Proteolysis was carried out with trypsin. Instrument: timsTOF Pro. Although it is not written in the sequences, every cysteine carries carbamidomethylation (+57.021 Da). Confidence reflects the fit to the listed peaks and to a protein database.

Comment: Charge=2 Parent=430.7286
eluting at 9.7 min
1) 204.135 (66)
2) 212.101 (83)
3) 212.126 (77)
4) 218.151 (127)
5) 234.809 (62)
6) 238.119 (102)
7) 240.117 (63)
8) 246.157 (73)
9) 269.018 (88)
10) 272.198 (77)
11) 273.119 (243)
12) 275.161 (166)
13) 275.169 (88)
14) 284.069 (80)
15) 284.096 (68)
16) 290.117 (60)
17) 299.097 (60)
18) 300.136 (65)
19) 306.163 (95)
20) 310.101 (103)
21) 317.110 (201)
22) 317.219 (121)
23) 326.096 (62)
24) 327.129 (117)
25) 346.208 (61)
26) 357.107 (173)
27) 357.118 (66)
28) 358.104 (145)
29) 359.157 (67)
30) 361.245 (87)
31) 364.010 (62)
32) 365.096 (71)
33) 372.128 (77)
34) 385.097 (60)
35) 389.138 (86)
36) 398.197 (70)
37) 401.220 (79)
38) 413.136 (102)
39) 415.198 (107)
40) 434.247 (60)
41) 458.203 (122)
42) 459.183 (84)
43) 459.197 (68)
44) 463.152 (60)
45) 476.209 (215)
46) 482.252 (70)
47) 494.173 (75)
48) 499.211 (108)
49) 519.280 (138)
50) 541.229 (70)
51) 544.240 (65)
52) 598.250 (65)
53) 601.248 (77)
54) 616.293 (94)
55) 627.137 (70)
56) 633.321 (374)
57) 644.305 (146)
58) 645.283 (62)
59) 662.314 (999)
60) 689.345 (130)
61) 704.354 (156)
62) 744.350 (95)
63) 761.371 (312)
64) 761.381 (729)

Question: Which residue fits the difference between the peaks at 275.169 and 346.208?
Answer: The peaks are 71.039 apart, matching alanine (A) with residue mass 71.037.

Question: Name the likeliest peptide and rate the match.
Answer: {"VVDNSAAGK": "near certain, 99%"}

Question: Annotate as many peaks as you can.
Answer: 204.135 y2, 273.119 internal NSA, 275.169 y3, 299.097 internal DNS-H2O, 317.110 internal DNS, 346.208 y4, 644.305 y7-H2O, 645.283 y7-NH3, 662.314 y7, 744.350 y8-NH3, 761.381 y8
Probable second peptide in the scan: TGANSDVAK, charge 2, m/z 431.72; its peaks: 218.151 y2, 317.219 y3, 519.280 y5, 633.321 y6, 704.354 y7